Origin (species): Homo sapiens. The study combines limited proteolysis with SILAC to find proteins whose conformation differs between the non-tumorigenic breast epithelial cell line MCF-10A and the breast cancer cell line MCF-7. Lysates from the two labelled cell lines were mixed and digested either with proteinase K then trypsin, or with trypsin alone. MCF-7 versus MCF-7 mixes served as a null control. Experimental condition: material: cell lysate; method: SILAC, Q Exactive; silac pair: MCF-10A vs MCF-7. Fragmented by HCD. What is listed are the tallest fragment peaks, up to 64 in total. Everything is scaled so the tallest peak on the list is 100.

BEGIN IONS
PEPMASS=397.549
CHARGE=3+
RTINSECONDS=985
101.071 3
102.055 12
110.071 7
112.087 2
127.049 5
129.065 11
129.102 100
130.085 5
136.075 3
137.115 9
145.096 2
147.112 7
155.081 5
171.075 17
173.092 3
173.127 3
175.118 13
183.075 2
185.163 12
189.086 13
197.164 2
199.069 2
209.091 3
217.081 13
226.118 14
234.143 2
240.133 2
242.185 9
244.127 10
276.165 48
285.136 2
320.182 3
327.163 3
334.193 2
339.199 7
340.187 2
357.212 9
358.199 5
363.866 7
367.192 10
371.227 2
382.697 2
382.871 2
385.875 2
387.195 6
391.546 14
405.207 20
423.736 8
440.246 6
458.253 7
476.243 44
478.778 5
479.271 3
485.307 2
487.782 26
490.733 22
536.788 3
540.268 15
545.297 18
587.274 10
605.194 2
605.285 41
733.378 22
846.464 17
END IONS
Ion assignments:
mz,ion
102.055,imm(E)
112.087,imm(R-NH3)
173.092,b3^2
175.118,y1
189.086,a2
199.069,b2-H2O
217.081,b2
242.185,internal KL
244.127,internal DK
276.165,y2
327.163,b3-H2O
357.212,internal DKL
358.199,b6^2
363.866,y9^3
367.192,y6^2
371.227,internal LKE
387.195,y3-H2O
391.546,precursor-H2O^3
405.207,y3
423.736,y7^2
440.246,b4-H2O
458.253,b4
476.243,y4
478.778,y8-H2O^2
479.271,y8-NH3^2
485.307,internal DKLK
487.782,y8^2
536.788,y9-NH3^2
545.297,y9^2
587.274,y5-H2O
605.285,y5
733.378,y6
846.464,y7
Peptide candidates:
  TDKLKEAETR (prob. 99%)
Mods: none; Chemical formula: C49H87N15O19; Monoisotopic mass: 1189.6303 Da; Backbone bonds with an ion: 9 of 9; Neutral mass: 1189.625 Da; Stretches of unproven order: none